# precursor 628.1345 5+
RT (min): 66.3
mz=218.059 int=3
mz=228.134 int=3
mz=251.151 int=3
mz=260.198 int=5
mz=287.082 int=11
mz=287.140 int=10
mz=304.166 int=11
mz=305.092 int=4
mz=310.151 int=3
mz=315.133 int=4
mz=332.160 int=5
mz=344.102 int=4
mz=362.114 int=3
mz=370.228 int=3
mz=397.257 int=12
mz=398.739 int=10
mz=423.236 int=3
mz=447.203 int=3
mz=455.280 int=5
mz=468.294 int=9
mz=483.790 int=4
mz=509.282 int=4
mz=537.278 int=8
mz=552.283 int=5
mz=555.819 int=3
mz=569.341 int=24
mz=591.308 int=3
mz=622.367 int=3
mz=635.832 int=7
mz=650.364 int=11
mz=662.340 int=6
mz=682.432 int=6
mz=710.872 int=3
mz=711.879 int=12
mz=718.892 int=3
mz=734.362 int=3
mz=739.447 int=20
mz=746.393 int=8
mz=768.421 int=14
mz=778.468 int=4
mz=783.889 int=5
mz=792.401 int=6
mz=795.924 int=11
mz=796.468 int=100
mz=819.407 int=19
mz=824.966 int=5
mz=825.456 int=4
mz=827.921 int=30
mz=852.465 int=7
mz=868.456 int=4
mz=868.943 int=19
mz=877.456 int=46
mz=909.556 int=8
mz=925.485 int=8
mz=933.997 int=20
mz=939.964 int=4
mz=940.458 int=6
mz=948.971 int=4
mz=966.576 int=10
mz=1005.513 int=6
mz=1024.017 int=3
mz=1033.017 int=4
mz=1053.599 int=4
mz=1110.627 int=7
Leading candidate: W[Dioxidation]LLQHTEYRPQVAVIC[Carbamidomethyl]GSGLGGLTAHLK
Confidence in the match: 85%
Modified residues: dioxidation on W1 and carbamidomethylation on C16; Calculated monoisotopic mass: 3135.6288 Da; Mass error: +2.3 ppm
Peak labels:
mz=218.059 int=3 int. C[Carbamidomethyl]G
mz=228.134 int=3 int. QV
mz=251.151 int=3 int. HL
mz=260.198 int=5 y2
mz=287.082 int=11 int. C[Carbamidomethyl]GS-H2O
mz=287.140 int=10 none
mz=304.166 int=11 a2
mz=305.092 int=4 int. C[Carbamidomethyl]GS
mz=310.151 int=3 int. TAH
mz=315.133 int=4 none
mz=332.160 int=5 b2
mz=344.102 int=4 none
mz=362.114 int=3 int. C[Carbamidomethyl]GSG
mz=370.228 int=3 y7++
mz=397.257 int=12 y3
mz=398.739 int=10 y8++
mz=423.236 int=3 int. LTAH
mz=447.203 int=3 none
mz=455.280 int=5 y9++
mz=468.294 int=9 y4
mz=483.790 int=4 y10++
mz=509.282 int=4 none
mz=537.278 int=8 none
mz=552.283 int=5 b13+++
mz=555.819 int=3 y12++
mz=569.341 int=24 y5
mz=591.308 int=3 none
mz=622.367 int=3 none
mz=635.832 int=7 y13++
mz=650.364 int=11 none
mz=662.340 int=6 none
mz=682.432 int=6 y6
mz=710.872 int=3 none
mz=711.879 int=12 none
mz=718.892 int=3 none
mz=734.362 int=3 b11-NH3++
mz=739.447 int=20 y7
mz=746.393 int=8 none
mz=768.421 int=14 y16-H2O++
mz=778.468 int=4 none
mz=783.889 int=5 b12-NH3++
mz=792.401 int=6 b12++
mz=795.924 int=11 none
mz=796.468 int=100 y8
mz=819.407 int=19 b13-NH3++
mz=824.966 int=5 none
mz=825.456 int=4 none
mz=827.921 int=30 b13++
mz=852.465 int=7 none
mz=868.456 int=4 b14-H2O++
mz=868.943 int=19 b14-NH3++
mz=877.456 int=46 b14++
mz=909.556 int=8 y9
mz=925.485 int=8 b15-NH3++
mz=933.997 int=20 b15++
mz=939.964 int=4 none
mz=940.458 int=6 b7
mz=948.971 int=4 none
mz=966.576 int=10 y10
mz=1005.513 int=6 none
mz=1024.017 int=3 none
mz=1033.017 int=4 none
mz=1053.599 int=4 y11
mz=1110.627 int=7 y12

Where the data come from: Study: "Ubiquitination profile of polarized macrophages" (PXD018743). The sample was sourced from Mus musculus. Sample details: material: macrophages; treatment: interleukin-4; extract: K-ε-GG ubiquitin remnant peptide enrichment. Digested with trypsin. Acquisition details: instrument Q Exactive, fragmentation HCD.